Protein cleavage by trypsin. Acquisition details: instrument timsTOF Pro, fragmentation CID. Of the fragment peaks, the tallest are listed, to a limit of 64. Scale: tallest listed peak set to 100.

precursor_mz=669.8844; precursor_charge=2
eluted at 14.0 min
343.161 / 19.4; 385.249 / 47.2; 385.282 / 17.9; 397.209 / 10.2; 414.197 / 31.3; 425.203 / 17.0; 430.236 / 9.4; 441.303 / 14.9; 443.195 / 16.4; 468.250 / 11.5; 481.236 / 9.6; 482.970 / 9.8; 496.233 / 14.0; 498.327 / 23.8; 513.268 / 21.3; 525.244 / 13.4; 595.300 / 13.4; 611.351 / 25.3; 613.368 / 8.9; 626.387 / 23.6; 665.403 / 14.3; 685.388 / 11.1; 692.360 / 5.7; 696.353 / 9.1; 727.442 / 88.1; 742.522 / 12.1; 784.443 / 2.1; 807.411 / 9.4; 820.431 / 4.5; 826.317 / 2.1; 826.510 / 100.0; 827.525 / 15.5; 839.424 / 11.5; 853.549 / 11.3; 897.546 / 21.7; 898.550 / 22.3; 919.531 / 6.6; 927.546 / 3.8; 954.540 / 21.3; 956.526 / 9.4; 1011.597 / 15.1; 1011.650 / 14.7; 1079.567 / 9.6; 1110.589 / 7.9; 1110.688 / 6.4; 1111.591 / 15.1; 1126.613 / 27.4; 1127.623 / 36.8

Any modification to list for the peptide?
No, none to report.

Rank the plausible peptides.
VLDNAVTQIRPL [99%]

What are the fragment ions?
343.161,int LDN
385.249,y3
414.197,int LDNA
425.203,b4-NH3
496.233,b5-NH3
513.268,b5
595.300,b6-NH3
611.351,y11-H2O²⁺
626.387,y5
696.353,b7-NH3
727.442,y6
826.510,y7
897.546,y8
898.550,y8 M+1
954.540,b9
1011.597,y9
1126.613,y10
1127.623,y10 M+1

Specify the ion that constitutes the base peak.
m/z 826.510 = y7; the last 7 residues (VTQIRPL), charge 1+.

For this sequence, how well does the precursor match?
Calc. m/z 669.8906, error -9.3 ppm.